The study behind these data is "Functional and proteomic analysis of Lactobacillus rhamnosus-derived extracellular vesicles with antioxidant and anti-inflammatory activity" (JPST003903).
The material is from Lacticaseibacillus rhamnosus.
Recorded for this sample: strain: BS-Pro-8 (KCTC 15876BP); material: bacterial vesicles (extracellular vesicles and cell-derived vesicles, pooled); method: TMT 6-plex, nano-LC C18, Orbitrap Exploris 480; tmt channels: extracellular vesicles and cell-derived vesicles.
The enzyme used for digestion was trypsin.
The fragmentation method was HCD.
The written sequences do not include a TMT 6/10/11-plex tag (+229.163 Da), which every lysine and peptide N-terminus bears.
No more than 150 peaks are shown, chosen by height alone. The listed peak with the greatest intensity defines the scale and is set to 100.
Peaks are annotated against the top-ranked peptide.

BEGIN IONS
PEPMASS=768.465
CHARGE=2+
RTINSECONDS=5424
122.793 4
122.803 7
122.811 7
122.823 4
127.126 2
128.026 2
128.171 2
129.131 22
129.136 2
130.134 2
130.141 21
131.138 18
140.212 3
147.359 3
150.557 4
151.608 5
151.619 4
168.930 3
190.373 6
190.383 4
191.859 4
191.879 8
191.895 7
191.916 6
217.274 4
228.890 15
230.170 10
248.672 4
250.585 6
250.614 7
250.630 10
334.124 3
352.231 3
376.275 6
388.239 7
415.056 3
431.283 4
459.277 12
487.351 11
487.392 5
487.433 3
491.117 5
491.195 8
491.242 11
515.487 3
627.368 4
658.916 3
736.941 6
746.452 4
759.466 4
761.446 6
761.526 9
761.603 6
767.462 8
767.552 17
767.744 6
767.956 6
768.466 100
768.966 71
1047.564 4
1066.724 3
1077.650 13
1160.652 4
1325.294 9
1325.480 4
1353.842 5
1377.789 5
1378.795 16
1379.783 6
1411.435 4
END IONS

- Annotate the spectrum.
  y1 +K (376.28), y8 (1077.65), b2 +GT (388.24), b3 +A (459.28), b5 +PA (627.37), b9 (1047.56), b10 +L (1160.65), a3 (431.28), prec-H2O^2 (759.47), prec^2 (768.47), tag ion (230.17), tag reporter (127.13), tag reporter (129.13), tag reporter (129.14), tag reporter (130.13), tag reporter (130.14), tag reporter (131.14), prec^2+i (768.97)

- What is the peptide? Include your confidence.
  GTAPASGLYLK (confidence 95%)

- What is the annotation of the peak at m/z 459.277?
  Peak m/z 459.277 -> b3: the first 3 residues (GTA), charge 1+.

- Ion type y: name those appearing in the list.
  y1 and y8.